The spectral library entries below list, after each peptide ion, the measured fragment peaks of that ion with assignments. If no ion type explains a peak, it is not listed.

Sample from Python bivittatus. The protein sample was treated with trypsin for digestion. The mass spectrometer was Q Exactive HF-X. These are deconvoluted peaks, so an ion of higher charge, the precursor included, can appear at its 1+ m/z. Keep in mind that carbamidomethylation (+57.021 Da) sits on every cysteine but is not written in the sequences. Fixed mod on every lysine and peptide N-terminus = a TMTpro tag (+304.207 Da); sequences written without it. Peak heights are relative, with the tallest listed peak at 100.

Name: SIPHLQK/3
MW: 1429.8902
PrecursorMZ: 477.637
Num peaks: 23
110.072 40 immonium H
207.124 9 int PH-CO
235.119 17 int PH
251.150 2 int HL
305.214 10 intact tag
348.203 3 int IPH
364.251 2 a1
392.247 26 b1
451.320 29 y1
487.321 9 b2-H2O
505.331 100 b2
561.368 6 y2-H2O
562.351 18 y2-NH3
579.379 25 y2
602.383 14 b3
692.463 21 y3
711.447 19 a4
739.442 37 b4
829.521 10 y4
852.526 5 b5
926.574 16 y5
980.585 2 b6
1430.898 8 precursor
Certainty: 99%

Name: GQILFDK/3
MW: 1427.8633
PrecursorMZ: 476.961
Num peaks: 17
120.081 50 immonium F
235.108 3 int FD-CO
263.103 3 int FD
305.214 6 intact tag
362.236 11 b1
451.320 31 y1
462.299 11 a2
490.294 100 b2
548.338 1 y2-H2O
566.347 40 y2
575.384 22 a3
603.378 75 b3
688.468 2 a4
695.405 1 y3-H2O
713.415 34 y3
716.462 15 b4
826.499 3 y4
Certainty: 99%